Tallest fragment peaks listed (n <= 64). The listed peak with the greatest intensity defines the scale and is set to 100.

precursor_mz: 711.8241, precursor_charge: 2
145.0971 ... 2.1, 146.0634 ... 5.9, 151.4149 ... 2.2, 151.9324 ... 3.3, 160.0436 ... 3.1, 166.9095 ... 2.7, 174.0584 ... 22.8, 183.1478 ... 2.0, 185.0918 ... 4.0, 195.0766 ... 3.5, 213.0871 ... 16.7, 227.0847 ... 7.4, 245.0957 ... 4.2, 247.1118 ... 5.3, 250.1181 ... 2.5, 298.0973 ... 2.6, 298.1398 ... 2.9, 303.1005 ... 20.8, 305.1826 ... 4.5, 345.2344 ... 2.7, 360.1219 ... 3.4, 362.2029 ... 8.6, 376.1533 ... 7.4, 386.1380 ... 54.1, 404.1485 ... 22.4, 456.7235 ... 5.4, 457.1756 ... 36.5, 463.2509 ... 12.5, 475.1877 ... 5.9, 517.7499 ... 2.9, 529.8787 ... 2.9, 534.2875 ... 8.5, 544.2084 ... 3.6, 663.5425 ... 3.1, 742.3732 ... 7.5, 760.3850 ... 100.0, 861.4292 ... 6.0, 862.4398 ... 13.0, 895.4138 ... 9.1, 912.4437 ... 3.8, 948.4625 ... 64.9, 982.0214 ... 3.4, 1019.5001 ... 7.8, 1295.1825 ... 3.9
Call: [+42.0106]-METASTPEATGTGK - 99%
PTMs: acetylation on the N-terminus | Monoisotopic mass: 1421.6344 Da | Precursor mass error: -0.5 ppm | Share of listed intensity explained: 78% | Bond coverage: 10 of 13 | Protein: Partner of Y14 and mago (Pym1, Q8CHP5) | Organism: Mus musculus | Neutral mass: 1421.634 Da
Matched peaks:
145.0971 ... 2.1 [?], 146.0634 ... 5.9 [a1], 151.4149 ... 2.2 [?], 151.9324 ... 3.3 [?], 160.0436 ... 3.1 [?], 166.9095 ... 2.7 [?], 174.0584 ... 22.8 [b1], 183.1478 ... 2.0 [?], 185.0918 ... 4.0 [?], 195.0766 ... 3.5 [?], 213.0871 ... 16.7 [?], 227.0847 ... 7.4 [?], 245.0957 ... 4.2 [?], 247.1118 ... 5.3 [?], 250.1181 ... 2.5 [?], 298.0973 ... 2.6 [?], 298.1398 ... 2.9 [internal PEA], 303.1005 ... 20.8 [b2], 305.1826 ... 4.5 [y3], 345.2344 ... 2.7 [?], 360.1219 ... 3.4 [?], 362.2029 ... 8.6 [y4], 376.1533 ... 7.4 [a3], 386.1380 ... 54.1 [b3-H2O], 404.1485 ... 22.4 [b3], 456.7235 ... 5.4 [?], 457.1756 ... 36.5 [b4-H2O], 463.2509 ... 12.5 [y5], 475.1877 ... 5.9 [b4], 517.7499 ... 2.9 [?], 529.8787 ... 2.9 [?], 534.2875 ... 8.5 [y6], 544.2084 ... 3.6 [b5-H2O], 663.5425 ... 3.1 [?], 742.3732 ... 7.5 [y8-H2O], 760.3850 ... 100.0 [y8], 861.4292 ... 6.0 [y9], 862.4398 ... 13.0 [?], 895.4138 ... 9.1 [?], 912.4437 ... 3.8 [?], 948.4625 ... 64.9 [y10], 982.0214 ... 3.4 [?], 1019.5001 ... 7.8 [y11], 1295.1825 ... 3.9 [?]

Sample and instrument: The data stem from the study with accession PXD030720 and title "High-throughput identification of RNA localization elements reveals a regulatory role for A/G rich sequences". The sample comes from Mus musculus. Sample details: material: RNA pull-down eluate from differentiated neuronal cell lysate; extract: desthiobiotinylated RNA affinity purification. Proteolysis: trypsin. Measurements were performed with Q Exactive HF as the instrument. Processing: isotope clusters collapsed and converted to charge 1; other peaks left as measured.